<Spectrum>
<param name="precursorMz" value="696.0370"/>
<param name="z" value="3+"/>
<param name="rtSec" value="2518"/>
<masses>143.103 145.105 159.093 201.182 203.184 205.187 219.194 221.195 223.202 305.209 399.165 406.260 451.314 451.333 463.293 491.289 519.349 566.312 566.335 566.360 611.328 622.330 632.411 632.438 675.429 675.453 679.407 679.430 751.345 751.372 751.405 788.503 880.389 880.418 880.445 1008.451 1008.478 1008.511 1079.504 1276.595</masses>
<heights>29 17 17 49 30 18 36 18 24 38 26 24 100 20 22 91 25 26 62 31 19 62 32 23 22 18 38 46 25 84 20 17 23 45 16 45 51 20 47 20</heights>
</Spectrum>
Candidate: (+304.21)-WMEEQAQSLIDK(+304.21) (confident, 99%)
Mods: an iTRAQ 8-plex tag on the N-terminus and an iTRAQ 8-plex tag on K12 | Elemental formula: C78[13C]14H148N22[15N]2O28S | Matched intensity: 50% | Protein: U1 small nuclear ribonucleoprotein C (SNRPC, A0ABI8A5Y9) | Location: 62-73 | Taxon: Felis catus
Labelled peaks: 159.093 (imm(W)) | 305.209 (cleaved tag) | 451.314 (y1) | 463.293 (a1) | 491.289 (b1) | 566.335 (y2) | 622.330 (b2) | 679.430 (y3) | 751.372 (b3) | 880.418 (b4) | 1008.478 (b5) | 1079.504 (b6) | 1276.595 (b8-H2O)

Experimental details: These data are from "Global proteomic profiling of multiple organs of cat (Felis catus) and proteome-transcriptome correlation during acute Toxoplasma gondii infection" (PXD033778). The sample comes from Felis catus. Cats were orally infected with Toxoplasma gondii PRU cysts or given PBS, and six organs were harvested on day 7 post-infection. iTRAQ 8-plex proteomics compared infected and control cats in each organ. Peptides were generated by digestion with trypsin. The mass spectrometer was TripleTOF 5600.